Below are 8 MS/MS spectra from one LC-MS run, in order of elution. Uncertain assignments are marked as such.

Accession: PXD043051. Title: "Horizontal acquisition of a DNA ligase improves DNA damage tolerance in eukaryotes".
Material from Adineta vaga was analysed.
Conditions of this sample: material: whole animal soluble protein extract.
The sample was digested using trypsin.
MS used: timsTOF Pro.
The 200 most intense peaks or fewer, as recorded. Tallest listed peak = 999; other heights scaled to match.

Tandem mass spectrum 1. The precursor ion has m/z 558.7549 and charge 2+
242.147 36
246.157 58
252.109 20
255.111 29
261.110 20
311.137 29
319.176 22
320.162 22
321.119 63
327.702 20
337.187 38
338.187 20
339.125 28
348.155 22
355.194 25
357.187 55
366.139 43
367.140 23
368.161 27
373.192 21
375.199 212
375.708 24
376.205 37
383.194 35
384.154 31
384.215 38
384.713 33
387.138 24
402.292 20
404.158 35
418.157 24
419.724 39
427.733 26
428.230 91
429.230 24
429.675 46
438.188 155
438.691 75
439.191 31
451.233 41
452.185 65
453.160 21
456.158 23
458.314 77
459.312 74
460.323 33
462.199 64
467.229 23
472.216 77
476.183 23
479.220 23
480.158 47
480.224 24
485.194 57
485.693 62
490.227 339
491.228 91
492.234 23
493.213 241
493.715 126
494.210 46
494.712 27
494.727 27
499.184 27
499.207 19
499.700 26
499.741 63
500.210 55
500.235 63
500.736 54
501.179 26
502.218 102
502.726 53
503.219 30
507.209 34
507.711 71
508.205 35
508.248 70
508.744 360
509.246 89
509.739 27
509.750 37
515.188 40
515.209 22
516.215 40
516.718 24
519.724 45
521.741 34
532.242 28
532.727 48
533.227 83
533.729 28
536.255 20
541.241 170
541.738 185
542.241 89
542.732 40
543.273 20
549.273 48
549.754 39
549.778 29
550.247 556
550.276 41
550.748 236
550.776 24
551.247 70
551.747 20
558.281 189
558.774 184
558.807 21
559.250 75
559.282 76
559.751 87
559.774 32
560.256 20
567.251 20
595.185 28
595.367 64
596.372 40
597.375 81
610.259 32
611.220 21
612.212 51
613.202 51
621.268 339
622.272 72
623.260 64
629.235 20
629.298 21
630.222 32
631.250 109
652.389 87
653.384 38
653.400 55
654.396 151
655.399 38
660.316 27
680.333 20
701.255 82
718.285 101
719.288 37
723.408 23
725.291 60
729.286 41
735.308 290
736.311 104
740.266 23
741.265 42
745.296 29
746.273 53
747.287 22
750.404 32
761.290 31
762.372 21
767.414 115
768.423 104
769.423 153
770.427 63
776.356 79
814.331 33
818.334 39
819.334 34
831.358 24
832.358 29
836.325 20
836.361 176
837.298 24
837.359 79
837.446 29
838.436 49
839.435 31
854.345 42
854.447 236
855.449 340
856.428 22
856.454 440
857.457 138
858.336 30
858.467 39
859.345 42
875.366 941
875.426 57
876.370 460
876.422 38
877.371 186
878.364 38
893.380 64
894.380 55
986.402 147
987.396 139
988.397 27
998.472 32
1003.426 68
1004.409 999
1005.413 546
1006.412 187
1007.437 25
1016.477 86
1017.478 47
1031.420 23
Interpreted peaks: 875.366 is y8; 550.247 is parent-NH3 2+; 876.370 is y8 M+1; 621.268 is y5; 490.227 is y4; 735.308 is y6; 493.213 is y9-H2O 2+; 550.748 is parent-NH3 2+ M+1; 375.199 is y3; 877.371 is y8 M+2; 438.188 is y8 2+; 986.402 is y9-NH3; 493.715 is y9-H2O 2+ M+1; 736.311 is y6 M+1; 502.218 is y9 2+; 718.285 is y6-NH3; 491.228 is y4 M+1; 472.216 is y4-H2O; 438.691 is y8 2+ M+1; 622.272 is y5 M+1; 551.247 is parent-NH3 2+ M+2; 1003.426 is y9; 725.291 is b7-NH3; 246.157 is y2; 357.187 is y3-H2O; 429.675 is y8-NH3 2+; 549.754 is parent-H2O 2+; 376.205 is y3 M+1; 719.288 is y6-NH3 M+1; 242.147 is b2; 610.259 is b6-NH3; 439.191 is y8 2+ M+2; 858.336 is y8-NH3; 255.111 is internal GT[-18.0106]N; 311.137 is y5 2+; 368.161 is y6 2+; 479.220 is b5-NH3; 492.234 is y4 M+2; 551.747 is parent-NH3 2+ M+3
ID: LQGT[-18.0106]NMDEAR [tentative]

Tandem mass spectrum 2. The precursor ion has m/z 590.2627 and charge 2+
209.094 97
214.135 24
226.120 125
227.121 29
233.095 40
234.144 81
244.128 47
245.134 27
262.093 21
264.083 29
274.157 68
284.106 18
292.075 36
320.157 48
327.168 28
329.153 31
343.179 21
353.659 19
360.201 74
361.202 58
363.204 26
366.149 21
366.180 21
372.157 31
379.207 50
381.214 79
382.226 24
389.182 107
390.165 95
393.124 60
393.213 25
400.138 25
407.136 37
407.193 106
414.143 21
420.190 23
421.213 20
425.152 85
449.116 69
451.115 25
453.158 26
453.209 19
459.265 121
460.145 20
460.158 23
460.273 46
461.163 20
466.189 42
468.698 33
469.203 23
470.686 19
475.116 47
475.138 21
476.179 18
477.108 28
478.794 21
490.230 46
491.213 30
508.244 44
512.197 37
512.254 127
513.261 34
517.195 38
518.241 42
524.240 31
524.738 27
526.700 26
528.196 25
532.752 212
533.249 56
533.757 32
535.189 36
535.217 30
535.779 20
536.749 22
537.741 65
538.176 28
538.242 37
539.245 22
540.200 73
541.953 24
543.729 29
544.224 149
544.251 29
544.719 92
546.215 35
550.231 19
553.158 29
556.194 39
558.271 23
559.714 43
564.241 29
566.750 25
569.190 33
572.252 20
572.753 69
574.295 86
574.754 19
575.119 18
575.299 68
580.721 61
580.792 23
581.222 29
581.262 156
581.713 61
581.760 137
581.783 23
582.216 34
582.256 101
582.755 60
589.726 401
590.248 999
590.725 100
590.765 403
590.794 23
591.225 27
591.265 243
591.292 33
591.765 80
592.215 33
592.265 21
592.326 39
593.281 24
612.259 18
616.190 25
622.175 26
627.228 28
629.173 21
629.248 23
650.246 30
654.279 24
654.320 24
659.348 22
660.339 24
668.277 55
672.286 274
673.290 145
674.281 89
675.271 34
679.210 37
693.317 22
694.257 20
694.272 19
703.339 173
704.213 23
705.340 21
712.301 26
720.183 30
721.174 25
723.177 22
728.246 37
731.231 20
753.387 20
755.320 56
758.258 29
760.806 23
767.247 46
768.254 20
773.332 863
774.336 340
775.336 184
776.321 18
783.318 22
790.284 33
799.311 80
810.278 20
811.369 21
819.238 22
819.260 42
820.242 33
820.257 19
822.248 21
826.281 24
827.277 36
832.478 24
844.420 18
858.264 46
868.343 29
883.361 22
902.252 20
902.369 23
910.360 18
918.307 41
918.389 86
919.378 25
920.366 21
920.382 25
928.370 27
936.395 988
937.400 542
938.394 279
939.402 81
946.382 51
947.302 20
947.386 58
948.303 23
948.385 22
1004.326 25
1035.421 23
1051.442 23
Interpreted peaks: 936.395 is y7; 773.332 is y6; 937.400 is y7 M+1; 774.336 is y6 M+1; 532.752 is y8 2+; 775.336 is y6 M+2; 581.262 is parent-H2O 2+; 581.760 is parent-H2O 2+ M+1; 512.254 is y4; 226.120 is b2-H2O; 389.182 is b3-H2O; 407.193 is b3; 390.165 is b3-NH3; 918.389 is y7-H2O; 425.152 is internal YSC[+71.0371]; 234.144 is y2; 799.311 is b6; 381.214 is y3; 393.124 is internal SC[+71.0371]M; 947.386 is b7 M+1; 755.320 is y6-H2O; 533.249 is y8 2+ M+1; 668.277 is b5; 946.382 is b7; 244.128 is b2; 407.136 is internal YSC[+71.0371]-H2O; 513.261 is y4 M+1; 468.698 is y7 2+; 524.240 is y8-NH3 2+; 227.121 is b2-H2O M+1; 928.370 is b7-H2O; 524.738 is y8-NH3 2+ M+1; 363.204 is y3-H2O; 920.382 is y7-NH3 M+1; 919.378 is y7-NH3; 469.203 is y7 2+ M+1; 948.385 is b7 M+2; 366.149 is internal MFS
ID: DKYSC[+71.0371]MFSK [fair]

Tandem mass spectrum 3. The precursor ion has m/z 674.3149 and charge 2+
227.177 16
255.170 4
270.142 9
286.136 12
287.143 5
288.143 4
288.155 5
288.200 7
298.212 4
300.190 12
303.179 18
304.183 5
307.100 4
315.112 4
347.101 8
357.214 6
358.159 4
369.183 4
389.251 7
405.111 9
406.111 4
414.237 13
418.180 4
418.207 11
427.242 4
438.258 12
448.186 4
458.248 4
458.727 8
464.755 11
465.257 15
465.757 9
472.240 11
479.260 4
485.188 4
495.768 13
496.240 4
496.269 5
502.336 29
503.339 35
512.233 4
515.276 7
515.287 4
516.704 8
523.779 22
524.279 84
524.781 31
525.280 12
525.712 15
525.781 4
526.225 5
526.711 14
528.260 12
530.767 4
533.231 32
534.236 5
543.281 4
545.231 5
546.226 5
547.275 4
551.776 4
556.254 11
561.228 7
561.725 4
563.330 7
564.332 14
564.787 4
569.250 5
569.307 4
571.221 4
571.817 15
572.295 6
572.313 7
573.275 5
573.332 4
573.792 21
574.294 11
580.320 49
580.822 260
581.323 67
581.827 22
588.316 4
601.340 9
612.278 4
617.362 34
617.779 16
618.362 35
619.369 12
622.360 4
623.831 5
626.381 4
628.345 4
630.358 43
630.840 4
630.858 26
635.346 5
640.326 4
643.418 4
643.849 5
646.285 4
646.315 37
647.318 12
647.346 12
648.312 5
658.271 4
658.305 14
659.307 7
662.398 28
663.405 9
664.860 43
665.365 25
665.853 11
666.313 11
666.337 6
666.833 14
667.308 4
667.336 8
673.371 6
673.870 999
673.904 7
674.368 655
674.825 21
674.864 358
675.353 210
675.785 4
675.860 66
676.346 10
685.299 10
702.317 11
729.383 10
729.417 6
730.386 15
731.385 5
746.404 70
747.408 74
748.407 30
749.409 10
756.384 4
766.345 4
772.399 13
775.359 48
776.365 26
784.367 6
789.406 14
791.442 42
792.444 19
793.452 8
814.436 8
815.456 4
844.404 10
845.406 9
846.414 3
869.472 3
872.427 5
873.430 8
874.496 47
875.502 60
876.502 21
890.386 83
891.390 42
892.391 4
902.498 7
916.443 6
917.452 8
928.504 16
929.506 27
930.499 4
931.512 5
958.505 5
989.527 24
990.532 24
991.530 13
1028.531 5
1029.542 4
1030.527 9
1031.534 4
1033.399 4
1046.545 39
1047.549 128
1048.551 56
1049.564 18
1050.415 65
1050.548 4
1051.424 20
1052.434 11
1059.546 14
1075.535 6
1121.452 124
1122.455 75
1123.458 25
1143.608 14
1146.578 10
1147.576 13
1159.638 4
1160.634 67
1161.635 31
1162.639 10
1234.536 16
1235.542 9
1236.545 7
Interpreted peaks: none made
ID: not identified

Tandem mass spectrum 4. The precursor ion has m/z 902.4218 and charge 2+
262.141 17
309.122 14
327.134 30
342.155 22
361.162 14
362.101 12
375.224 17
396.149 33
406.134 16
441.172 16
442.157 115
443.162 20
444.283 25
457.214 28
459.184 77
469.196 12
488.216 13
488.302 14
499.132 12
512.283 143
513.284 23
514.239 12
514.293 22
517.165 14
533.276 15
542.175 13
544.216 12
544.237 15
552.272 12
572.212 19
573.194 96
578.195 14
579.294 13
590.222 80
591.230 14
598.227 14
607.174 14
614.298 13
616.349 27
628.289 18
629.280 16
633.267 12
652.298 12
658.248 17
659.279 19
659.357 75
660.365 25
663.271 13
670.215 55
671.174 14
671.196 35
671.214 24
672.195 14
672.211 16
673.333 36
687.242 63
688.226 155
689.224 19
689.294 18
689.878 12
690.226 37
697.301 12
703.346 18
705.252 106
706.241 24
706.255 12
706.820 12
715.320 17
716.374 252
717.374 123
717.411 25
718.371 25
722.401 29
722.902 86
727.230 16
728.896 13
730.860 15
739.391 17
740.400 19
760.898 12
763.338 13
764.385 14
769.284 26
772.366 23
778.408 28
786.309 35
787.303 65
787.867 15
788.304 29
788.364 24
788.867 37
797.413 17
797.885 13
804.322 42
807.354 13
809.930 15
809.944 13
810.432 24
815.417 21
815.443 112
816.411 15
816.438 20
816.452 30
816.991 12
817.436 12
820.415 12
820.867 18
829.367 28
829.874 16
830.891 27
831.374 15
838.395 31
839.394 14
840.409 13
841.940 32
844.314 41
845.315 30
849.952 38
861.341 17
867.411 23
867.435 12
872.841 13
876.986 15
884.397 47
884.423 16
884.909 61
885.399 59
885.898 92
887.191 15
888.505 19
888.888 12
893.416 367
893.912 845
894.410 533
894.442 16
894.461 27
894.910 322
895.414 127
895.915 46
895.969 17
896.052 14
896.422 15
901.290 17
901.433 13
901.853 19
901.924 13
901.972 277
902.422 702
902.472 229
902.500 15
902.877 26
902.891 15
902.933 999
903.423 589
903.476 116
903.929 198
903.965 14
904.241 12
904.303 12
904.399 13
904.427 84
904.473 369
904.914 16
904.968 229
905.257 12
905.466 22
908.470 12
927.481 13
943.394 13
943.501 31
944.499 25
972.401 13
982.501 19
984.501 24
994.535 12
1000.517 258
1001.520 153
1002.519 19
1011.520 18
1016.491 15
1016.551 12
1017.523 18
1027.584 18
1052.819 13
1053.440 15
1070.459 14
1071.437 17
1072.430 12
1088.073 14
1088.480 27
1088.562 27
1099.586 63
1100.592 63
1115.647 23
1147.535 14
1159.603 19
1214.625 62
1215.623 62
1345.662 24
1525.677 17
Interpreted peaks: none made
ID: unknown

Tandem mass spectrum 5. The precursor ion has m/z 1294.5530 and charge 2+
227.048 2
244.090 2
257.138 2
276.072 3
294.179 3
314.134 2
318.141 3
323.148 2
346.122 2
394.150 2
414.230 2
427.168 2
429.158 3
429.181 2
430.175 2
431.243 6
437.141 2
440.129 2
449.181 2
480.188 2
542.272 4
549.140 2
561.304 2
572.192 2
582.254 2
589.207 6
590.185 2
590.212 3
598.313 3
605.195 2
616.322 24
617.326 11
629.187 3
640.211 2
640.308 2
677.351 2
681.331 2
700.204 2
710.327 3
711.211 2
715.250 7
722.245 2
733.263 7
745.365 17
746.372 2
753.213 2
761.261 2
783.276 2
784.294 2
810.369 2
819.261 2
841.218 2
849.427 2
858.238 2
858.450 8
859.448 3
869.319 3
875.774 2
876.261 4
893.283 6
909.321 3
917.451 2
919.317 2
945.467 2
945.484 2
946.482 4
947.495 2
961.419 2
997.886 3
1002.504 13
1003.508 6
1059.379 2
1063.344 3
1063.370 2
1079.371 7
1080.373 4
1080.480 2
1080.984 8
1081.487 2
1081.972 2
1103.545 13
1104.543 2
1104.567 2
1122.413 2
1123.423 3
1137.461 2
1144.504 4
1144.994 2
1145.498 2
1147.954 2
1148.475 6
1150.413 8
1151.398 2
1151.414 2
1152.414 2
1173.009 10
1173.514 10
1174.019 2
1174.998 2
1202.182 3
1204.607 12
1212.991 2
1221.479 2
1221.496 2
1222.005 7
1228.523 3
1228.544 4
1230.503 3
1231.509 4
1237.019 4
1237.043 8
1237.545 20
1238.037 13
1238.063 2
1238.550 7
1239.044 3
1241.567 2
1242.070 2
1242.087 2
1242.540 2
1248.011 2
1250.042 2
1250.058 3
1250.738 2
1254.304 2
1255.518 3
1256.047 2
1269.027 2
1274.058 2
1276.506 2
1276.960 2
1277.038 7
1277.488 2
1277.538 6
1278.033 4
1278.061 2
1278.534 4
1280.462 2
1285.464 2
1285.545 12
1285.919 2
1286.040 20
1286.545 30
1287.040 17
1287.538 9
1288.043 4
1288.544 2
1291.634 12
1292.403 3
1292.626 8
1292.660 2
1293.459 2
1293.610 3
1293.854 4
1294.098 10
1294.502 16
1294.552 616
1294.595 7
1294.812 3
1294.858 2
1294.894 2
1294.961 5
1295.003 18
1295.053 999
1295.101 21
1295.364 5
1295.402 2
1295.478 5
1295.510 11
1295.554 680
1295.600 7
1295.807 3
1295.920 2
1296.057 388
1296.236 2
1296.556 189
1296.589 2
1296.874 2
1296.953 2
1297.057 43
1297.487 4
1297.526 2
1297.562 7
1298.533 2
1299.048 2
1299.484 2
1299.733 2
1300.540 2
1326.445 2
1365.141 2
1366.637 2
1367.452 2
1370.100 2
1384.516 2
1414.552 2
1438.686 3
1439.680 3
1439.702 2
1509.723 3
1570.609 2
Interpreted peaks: none made
ID: no confident match

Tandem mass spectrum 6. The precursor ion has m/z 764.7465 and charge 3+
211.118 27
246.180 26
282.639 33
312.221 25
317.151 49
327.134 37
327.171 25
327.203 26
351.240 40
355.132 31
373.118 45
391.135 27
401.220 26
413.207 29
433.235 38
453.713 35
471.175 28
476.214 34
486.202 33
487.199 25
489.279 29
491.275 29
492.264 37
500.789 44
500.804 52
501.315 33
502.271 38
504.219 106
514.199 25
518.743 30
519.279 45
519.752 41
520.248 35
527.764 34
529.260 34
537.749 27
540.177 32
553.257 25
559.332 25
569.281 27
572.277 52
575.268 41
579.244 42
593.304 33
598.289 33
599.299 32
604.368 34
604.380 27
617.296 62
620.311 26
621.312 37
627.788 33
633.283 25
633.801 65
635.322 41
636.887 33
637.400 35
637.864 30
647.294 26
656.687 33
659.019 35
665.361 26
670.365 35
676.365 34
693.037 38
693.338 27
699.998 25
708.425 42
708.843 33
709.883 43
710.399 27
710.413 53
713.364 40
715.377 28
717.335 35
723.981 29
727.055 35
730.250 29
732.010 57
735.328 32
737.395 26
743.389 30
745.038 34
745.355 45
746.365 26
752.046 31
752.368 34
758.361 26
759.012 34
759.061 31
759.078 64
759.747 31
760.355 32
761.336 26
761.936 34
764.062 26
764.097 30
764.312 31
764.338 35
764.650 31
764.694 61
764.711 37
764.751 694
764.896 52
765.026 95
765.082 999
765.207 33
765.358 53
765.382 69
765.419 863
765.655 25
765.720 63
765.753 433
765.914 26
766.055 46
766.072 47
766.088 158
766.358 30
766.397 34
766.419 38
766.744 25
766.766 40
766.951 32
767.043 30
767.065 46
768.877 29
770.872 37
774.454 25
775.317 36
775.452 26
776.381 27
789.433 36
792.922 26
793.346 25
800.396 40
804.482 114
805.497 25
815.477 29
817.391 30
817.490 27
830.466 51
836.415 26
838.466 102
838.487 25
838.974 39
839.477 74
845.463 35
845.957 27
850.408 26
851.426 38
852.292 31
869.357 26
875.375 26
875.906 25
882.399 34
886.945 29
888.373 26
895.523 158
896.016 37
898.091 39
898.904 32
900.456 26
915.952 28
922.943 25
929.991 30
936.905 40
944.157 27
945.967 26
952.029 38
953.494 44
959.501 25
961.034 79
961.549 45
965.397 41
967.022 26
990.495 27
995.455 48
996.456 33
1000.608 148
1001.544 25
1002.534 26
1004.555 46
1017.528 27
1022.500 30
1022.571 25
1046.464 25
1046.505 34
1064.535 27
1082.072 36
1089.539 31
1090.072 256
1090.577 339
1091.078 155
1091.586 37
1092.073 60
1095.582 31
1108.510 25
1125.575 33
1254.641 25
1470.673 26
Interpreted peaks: 765.082 is parent 3+ M+1; 764.751 is parent 3+; 1090.577 is y21 2+ M+1; 1090.072 is y21 2+; 1091.078 is y21 2+ M+2; 1000.608 is y10; 804.482 is y8; 504.219 is b5; 838.466 is y16 2+; 839.477 is y16 2+ M+2; 759.078 is parent-NH3 3+; 617.296 is b6; 710.413 is y14 2+; 500.804 is y10 2+; 745.355 is b7; 838.974 is y16 2+ M+1; 952.029 is y18-NH3 2+; 1091.586 is y21 2+ M+3; 727.055 is y21 3+; 476.214 is a5; 604.368 is y6; 486.202 is b5-H2O; 636.887 is y13 2+; 929.991 is b18 2+; 491.275 is y5; 746.365 is b7 M+1; 836.415 is b16-NH3 2+; 774.454 is y15 2+
ID: IN[+0.9840]GSMIQQFSGKPVSIIGTVSK [good]
Chemical formula: C101H170N26O32S

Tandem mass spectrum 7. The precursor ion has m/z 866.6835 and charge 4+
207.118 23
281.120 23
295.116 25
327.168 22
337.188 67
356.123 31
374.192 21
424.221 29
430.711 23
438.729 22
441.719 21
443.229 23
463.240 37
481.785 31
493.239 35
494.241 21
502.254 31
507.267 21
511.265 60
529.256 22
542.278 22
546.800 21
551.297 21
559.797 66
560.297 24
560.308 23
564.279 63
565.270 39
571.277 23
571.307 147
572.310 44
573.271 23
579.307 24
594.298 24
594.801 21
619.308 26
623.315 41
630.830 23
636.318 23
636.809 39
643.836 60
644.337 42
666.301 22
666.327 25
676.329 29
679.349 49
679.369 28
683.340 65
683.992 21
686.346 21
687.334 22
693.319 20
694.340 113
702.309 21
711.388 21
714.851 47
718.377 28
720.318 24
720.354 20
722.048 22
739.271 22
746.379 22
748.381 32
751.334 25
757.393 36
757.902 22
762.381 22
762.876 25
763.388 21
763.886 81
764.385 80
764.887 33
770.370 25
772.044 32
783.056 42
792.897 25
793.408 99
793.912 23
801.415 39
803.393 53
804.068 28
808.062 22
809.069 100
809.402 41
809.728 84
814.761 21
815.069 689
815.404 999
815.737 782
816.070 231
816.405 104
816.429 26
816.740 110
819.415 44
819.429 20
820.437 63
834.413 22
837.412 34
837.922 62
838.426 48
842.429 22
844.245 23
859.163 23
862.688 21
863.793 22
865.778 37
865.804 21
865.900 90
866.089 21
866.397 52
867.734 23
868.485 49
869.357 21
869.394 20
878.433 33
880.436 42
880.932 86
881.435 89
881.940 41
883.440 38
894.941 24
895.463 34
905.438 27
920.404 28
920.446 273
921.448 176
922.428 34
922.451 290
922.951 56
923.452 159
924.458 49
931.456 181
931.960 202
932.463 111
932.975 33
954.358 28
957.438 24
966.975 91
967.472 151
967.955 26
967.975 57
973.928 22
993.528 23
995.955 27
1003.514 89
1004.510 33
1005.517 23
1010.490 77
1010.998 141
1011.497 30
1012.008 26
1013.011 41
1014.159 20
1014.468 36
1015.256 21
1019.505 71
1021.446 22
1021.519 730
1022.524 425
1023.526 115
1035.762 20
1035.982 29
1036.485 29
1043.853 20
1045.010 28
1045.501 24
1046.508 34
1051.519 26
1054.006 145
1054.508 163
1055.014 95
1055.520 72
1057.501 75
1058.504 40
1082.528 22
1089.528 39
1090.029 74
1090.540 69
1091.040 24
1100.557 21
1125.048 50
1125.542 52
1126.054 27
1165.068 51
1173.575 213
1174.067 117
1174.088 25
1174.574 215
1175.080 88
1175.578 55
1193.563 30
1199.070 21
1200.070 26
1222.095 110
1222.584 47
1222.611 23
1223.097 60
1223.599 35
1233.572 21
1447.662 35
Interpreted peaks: 815.404 is y23 3+ M+1; 815.737 is y23 3+ M+2; 1021.519 is b9; 815.069 is y23 3+; 1022.524 is b9 M+1; 922.451 is b8; 920.446 is y8; 816.070 is y23 3+ M+3; 1174.574 is y22 2+ M+2; 1173.575 is y22 2+; 931.960 is y16 2+ M+1; 931.456 is y16 2+; 921.448 is y8 M+1; 1054.508 is y19 2+ M+1; 923.452 is b8 M+1; 967.472 is y17 2+ M+1; 1054.006 is y19 2+; 1010.998 is y18 2+ M+1; 1174.067 is y22 2+ M+1; 1023.526 is b9 M+2; 694.340 is b6; 932.463 is y16 2+ M+2; 1222.095 is y23 2+; 793.408 is b7; 1055.014 is y19 2+ M+2; 966.975 is y17 2+; 1003.514 is b9-H2O; 881.435 is y15 2+ M+1; 1175.080 is y22 2+ M+3; 880.932 is y15 2+; 763.886 is y13 2+; 764.385 is y13 2+ M+1; 1010.490 is y18 2+; 1057.501 is y9; 1090.029 is y20 2+ M+1; 1055.520 is y19 2+ M+3; 1090.540 is y20 2+ M+2; 337.188 is internal PPAA; 643.836 is b12 2+; 511.265 is b9 2+; 967.975 is y17 2+ M+2; 1125.542 is y21 2+ M+1; 1165.068 is y22-NH3 2+; 1125.048 is y21 2+; 679.349 is b13 2+; 924.458 is b8 M+2; 644.337 is b12 2+ M+1; 623.315 is y5; 881.940 is y15 2+ M+2; 1058.504 is y9 M+1; 1089.528 is y20 2+; 837.412 is y14 2+; 1004.510 is b9-H2O M+1; 764.887 is y13 2+ M+2; 502.254 is b9-H2O 2+; 1011.497 is y18 2+ M+2; 424.221 is internal PPAAS; 676.329 is b6-H2O; 1045.010 is y19-H2O 2+; 1012.008 is y18 2+ M+3; 792.897 is b16-H2O 2+; 1091.040 is y20 2+ M+3; 443.229 is y4-NH3; 993.528 is a9; 1005.517 is b9-H2O M+2; 529.256 is y9 2+; 327.168 is internal PAAS; 1100.557 is b10-H2O
ID: STTFKD[+14.0157]VEVPPAASSATSFVEQLHPEAYSPTR [tentative]; or STTFK[+14.0157]DVEVPPAASSATSFVEQLHPEAYSPTR [speculative]

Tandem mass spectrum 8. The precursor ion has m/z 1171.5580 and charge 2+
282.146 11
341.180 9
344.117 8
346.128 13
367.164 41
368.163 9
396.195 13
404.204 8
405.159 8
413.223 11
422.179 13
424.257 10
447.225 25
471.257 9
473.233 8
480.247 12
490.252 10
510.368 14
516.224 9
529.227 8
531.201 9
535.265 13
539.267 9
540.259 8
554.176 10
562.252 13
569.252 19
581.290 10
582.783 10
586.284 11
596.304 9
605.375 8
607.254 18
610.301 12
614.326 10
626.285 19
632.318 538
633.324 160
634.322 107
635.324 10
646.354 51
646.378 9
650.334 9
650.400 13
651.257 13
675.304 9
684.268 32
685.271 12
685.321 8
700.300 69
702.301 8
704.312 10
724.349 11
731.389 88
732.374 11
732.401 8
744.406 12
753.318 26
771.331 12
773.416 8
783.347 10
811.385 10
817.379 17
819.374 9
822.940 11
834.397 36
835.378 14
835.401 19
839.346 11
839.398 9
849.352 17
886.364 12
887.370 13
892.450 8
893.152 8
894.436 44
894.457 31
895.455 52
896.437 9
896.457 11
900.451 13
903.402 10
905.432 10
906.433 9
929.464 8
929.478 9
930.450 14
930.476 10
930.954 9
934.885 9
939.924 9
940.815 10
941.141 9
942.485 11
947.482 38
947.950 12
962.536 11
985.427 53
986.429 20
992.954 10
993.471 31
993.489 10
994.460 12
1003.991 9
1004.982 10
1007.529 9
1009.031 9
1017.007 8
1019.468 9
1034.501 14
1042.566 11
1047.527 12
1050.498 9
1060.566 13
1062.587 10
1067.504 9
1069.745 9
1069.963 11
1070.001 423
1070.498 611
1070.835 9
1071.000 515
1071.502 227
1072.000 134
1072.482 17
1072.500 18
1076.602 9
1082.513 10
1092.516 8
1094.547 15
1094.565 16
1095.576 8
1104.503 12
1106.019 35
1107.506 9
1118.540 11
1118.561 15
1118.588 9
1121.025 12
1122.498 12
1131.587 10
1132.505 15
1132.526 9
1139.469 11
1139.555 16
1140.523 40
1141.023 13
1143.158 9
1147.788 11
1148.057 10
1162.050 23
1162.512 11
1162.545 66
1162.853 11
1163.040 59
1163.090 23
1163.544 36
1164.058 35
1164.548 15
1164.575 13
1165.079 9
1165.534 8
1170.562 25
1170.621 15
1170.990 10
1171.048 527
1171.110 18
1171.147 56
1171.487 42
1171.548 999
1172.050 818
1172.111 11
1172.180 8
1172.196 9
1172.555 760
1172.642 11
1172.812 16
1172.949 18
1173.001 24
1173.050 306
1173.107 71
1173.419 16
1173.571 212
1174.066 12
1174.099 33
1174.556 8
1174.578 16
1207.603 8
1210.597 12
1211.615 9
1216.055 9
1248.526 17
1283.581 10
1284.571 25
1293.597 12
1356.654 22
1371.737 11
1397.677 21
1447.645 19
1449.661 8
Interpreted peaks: 1070.498 is y19 2+ M+1; 632.318 is y5; 1071.000 is y19 2+ M+2; 1070.001 is y19 2+; 1071.502 is y19 2+ M+3; 633.324 is y5 M+1; 634.322 is y5 M+2; 731.389 is y6; 895.455 is y7 M+1; 894.457 is y7; 1356.654 is y11; 1094.565 is y9; 422.179 is y3; 535.265 is y4; 896.457 is y7 M+2; 635.324 is y5 M+3; 992.954 is y17 2+; 1007.529 is y8; 596.304 is y10-H2O 2+; 1095.576 is y9 M+1; 405.159 is y3-NH3
ID: TVPGPDMADVFDSIYVPLSC[+57.0215]R isolated at M+3 [fair]